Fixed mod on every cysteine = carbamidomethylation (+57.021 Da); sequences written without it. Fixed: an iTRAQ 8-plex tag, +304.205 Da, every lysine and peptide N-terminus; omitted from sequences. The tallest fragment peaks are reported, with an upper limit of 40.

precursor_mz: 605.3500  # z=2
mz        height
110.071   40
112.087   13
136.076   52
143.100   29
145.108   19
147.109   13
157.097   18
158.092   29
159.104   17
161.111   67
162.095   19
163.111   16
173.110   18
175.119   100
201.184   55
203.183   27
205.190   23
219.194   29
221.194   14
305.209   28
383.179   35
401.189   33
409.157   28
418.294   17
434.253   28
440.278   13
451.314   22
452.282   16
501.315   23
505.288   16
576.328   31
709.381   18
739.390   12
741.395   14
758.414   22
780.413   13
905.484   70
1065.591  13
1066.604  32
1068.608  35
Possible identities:
- FQEALAAR (0.98)
Modified residues: only the fixed ones
Calculated mass: 1208.6820 Da
Error: +2.8 ppm
Share of listed intensity explained: 22%
Bond coverage: 4 of 7
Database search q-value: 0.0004
Source protein: phosphoserine phosphatase (PTTT1_LOCUS46001, A0A8J9TCF7)
Protein positions: 72-79
Species: Phaeodactylum tricornutum
Peak annotations: 112.087 = imm R-NH3 | 158.092 = y1-NH3 | 175.119 = y1 | 452.282 = b1 | 501.315 = y5 | 709.381 = b3 | 741.395 = y7-NH3 | 758.414 = y7 | 780.413 = b4

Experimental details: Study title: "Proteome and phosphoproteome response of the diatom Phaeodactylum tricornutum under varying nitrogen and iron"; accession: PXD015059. Biological source: Phaeodactylum tricornutum. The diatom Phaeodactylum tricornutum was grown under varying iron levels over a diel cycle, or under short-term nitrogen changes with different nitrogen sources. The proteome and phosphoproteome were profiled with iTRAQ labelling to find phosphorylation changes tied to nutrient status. Experimental condition: material: cells. The protease here was trypsin. Acquisition instrument: LTQ Orbitrap Velos.